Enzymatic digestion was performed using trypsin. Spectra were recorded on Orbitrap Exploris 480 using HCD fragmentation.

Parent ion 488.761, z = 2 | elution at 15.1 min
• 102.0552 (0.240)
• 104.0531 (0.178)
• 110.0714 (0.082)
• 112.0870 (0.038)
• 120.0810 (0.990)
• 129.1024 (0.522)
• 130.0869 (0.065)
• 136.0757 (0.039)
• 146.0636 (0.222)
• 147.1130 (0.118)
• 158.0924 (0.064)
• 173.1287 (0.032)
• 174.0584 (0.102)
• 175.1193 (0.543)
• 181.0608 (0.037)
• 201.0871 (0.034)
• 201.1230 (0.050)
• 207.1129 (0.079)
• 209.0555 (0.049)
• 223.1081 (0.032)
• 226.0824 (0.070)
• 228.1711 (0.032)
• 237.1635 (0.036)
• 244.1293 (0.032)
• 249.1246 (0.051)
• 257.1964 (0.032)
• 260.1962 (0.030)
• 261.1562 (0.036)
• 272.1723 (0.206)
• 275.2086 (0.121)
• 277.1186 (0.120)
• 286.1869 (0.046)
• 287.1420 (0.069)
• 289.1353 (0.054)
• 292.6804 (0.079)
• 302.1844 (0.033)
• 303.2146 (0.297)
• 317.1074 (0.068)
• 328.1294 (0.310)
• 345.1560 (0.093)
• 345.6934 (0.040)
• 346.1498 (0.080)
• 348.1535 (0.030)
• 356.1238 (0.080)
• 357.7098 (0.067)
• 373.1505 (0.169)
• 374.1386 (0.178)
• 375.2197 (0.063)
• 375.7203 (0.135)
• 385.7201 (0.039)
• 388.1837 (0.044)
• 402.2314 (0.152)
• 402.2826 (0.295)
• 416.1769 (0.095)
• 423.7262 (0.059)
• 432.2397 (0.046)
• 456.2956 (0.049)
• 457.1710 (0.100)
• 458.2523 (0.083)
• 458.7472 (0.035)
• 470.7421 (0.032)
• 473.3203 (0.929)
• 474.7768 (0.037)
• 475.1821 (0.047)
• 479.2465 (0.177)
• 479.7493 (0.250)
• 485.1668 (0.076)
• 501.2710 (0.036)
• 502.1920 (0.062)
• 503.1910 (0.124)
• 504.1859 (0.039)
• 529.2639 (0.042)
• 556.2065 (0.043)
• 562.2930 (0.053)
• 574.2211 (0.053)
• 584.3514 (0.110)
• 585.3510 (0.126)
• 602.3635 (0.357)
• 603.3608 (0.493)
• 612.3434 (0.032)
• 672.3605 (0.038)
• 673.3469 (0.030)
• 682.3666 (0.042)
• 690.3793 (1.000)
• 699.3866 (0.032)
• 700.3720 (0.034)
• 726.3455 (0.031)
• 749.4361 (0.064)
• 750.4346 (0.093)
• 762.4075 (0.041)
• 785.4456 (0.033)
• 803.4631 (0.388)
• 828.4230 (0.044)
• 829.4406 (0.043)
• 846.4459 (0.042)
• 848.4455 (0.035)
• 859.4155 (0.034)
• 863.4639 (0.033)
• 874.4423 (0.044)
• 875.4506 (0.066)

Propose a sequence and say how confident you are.
[Acetyl]-MISDNVKK (confidence 85%) or other (confidence 15%)

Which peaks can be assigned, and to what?
104.05 is imm(M) | 129.10 is y1-H2O+ | 130.09 is y1-NH3+ | 146.06 is a1+ | 147.11 is y1+ | 174.06 is b1+ | 257.20 is y2-H2O+ | 275.21 is y2+ | 287.14 is b2+ | 317.11 is SDN internal | 345.69 is y6++ | 402.23 is y7++ | 416.18 is SDNV internal | 673.35 is y6-NH3+ | 690.38 is y6+ | 785.45 is y7-H2O+ | 803.46 is y7+